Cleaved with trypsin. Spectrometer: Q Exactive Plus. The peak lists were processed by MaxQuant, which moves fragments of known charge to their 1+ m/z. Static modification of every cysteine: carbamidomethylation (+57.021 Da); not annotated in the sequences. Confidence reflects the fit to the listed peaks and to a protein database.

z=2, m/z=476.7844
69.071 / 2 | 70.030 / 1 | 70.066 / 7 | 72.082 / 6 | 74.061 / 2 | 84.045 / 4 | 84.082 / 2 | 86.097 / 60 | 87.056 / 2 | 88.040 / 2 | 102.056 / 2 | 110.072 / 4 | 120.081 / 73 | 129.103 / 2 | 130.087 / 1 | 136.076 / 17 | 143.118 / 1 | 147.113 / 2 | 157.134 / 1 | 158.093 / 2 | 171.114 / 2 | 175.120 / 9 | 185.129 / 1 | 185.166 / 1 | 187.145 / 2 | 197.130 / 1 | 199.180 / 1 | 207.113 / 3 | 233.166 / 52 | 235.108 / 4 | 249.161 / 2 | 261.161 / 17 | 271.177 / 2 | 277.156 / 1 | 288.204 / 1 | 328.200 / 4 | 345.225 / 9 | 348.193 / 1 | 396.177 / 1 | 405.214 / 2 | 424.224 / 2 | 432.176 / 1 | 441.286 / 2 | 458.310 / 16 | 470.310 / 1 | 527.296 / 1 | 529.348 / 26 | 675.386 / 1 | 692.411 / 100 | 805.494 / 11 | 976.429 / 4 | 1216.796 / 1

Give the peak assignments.
86.10 (L/I immonium); 120.08 (F immonium); 136.08 (Y immonium); 143.12 (int(LG-CO)); 157.13 (int(AL-CO)); 158.09 (y1-NH3); 171.11 (int(LG)); 175.12 (y1); 185.13 (int(AL)); 207.11 (int(YA-CO)); 233.17 (a2); 235.11 (int(YA)); 249.16 (int(LY-CO)); 261.16 (b2); 271.18 (y2-NH3); 277.16 (int(LY)); 288.20 (y2); 328.20 (y3-NH3); 345.23 (y3); 348.19 (int(LYA)); 405.21 (int(YALG)); 424.22 (b3); 441.29 (y4-NH3); 458.31 (y4); 529.35 (y5); 675.39 (y6-NH3); 692.41 (y6); 805.49 (y7)

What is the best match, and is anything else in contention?
FLYALGIR (0.99)